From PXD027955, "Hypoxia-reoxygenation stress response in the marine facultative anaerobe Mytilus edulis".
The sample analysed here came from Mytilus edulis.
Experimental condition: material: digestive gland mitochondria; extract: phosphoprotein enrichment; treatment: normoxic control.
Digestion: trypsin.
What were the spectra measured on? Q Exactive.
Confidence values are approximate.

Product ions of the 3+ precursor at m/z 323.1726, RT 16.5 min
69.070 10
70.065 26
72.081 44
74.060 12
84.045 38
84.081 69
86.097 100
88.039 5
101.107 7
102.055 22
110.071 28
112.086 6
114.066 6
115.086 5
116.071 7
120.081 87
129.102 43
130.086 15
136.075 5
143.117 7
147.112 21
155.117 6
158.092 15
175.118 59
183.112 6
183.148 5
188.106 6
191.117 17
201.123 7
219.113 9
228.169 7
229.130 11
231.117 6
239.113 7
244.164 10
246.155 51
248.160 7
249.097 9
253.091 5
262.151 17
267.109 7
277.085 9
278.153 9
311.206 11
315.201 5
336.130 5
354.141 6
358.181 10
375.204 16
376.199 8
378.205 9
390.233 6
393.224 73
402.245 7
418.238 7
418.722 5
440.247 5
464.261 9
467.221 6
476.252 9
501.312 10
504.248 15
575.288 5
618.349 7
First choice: KVM[Oxidation]EAFAR
Probability: 99%
Close rivals: none found
PTMs: oxidation on M3 | Chemical formula: C42H70N12O12S | Calculated monoisotopic mass: 966.4957 Da | Mass error: +0.3 ppm | Matched intensity: 54% | Bond coverage: 6 of 7 | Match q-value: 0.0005 | Observed mass: 966.496 Da | Order not shown by the fragments: K1-V2
Fragment annotation: immonium V 72.081; immonium E-H2O 84.045; immonium K-NH3 84.081; a1 101.107; immonium E 102.055; immonium R-NH3 112.086; immonium F 120.081; y1-NH3 158.092; y1 175.118; b3 2+ 188.106; b2 228.169; y2-NH3 229.130; y2 246.155; b3-CH4SO 311.206; b3-NH3 358.181; b3 375.204; y3-NH3 376.199; y3 393.224; b4-CH4SO 440.247; y4 464.261; a4 476.252; b4 504.248; b5 575.288